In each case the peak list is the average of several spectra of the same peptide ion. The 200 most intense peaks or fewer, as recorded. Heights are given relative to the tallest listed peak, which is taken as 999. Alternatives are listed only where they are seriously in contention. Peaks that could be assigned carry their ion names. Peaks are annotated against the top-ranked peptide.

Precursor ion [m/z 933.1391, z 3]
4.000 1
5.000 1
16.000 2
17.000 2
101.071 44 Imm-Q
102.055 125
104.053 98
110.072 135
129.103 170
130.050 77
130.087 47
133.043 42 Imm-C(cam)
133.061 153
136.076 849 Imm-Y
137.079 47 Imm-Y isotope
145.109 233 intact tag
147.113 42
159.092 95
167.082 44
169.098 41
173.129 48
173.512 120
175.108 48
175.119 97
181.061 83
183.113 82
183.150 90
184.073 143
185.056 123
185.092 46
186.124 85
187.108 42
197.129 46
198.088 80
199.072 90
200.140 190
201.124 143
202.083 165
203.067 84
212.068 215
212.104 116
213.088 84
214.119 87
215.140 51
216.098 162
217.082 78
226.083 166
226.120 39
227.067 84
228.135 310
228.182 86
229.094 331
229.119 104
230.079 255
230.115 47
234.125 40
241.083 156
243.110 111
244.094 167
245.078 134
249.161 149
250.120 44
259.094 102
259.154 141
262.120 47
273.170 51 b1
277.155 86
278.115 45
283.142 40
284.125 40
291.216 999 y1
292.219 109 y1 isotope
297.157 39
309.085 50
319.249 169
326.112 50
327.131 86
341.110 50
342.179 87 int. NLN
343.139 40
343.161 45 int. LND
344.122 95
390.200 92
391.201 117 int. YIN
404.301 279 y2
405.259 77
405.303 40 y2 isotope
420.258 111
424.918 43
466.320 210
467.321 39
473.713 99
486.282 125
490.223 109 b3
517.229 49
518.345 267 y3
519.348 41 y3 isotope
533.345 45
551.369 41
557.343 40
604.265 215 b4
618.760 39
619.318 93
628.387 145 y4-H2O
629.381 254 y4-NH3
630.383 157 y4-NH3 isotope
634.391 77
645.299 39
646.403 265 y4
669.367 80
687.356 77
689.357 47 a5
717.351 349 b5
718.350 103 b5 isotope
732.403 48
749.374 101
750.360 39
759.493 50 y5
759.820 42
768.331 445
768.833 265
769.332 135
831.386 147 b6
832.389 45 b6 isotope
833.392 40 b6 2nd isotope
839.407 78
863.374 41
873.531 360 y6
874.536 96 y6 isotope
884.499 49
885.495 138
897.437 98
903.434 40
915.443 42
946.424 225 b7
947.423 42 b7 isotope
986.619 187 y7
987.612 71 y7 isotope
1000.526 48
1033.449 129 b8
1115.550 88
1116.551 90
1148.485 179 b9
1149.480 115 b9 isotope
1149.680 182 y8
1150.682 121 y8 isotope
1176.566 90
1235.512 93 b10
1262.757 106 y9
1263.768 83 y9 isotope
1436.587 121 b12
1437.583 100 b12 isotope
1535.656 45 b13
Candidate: [iTRAQ4plex]-QGC[Carbamidomethyl]NLNDSDSSNVLYINIQNIK[iTRAQ4plex]
Estimated confidence: 0.99
Alternative assignments: none found
Calculated mass: 2796.3956 Da
Intensity explained: 42%

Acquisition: Taxon: Plasmodium falciparum. Spectra were acquired by HCD fragmentation.